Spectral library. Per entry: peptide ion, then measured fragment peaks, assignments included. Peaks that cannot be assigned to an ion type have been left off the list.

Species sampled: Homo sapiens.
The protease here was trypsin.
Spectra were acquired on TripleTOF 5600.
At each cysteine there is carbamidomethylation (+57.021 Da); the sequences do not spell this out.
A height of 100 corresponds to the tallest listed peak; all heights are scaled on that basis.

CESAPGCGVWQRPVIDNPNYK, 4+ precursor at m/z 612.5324
86.094 (35) Imm-L/I
212.101 (22) internal NP
290.078 (22) b2
377.107 (29) b3
430.144 (28) b4-18
448.157 (29) b4
471.243 (26) internal WQR
521.266 (22) y4
635.322 (18) y5
765.399 (100) y12(2+)
814.927 (20) y13(2+)
819.268 (43) b8
843.456 (19) y14(2+)
863.433 (24) y7
991.473 (27) y17-18(2+)
1059.542 (27) y9
Confidence: near certain, 99%

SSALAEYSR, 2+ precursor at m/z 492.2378
136.073 (32) Imm-Y
246.104 (28) b3
359.198 (18) b4
425.214 (27) y3
536.236 (27) y4-18
554.263 (59) y4
625.305 (100) y5
738.371 (100) y6
809.407 (49) y7
896.453 (18) y8
Confidence: near certain, 99%

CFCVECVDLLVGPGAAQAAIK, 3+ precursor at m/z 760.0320
86.098 (44) Imm-L/I
280.107 (21) a2
413.739 (36) y9(2+)
425.213 (21) internal PGAAQ
442.252 (19) y10(2+)
468.146 (24) b3
496.252 (24) internal PGAAQA
567.202 (55) b4
601.364 (24) y6
696.261 (21) b5
729.427 (28) y8
826.470 (100) y9
883.507 (84) y10
955.348 (28) b7
982.572 (52) y11
1070.380 (55) b8
1183.476 (19) b9
Confidence: near certain, 99%

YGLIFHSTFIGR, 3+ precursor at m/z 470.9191
110.073 (19) Imm-H
120.082 (24) Imm-F
136.077 (85) Imm-Y
175.122 (16) y1
221.093 (24) b2
409.211 (21) y7(2+)
539.299 (19) y9(2+)
595.831 (40) y10(2+)
624.349 (18) y11(2+)
680.375 (100) y6
817.442 (19) y7
818.426 (43) b7
964.499 (50) y8
Confidence: near certain, 99%

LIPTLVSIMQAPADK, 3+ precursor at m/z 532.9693
104.053 (42) Imm-M
199.182 (100) a2
262.137 (20) y2
380.684 (20) y7(2+)
411.262 (25) internal PTLV
430.234 (62) y4
498.296 (21) internal PTLVS
501.274 (62) y5
685.859 (24) y13(2+)
742.415 (16) y14(2+)
760.370 (28) y7
960.485 (49) y9
1059.560 (20) y10
Confidence: near certain, 99%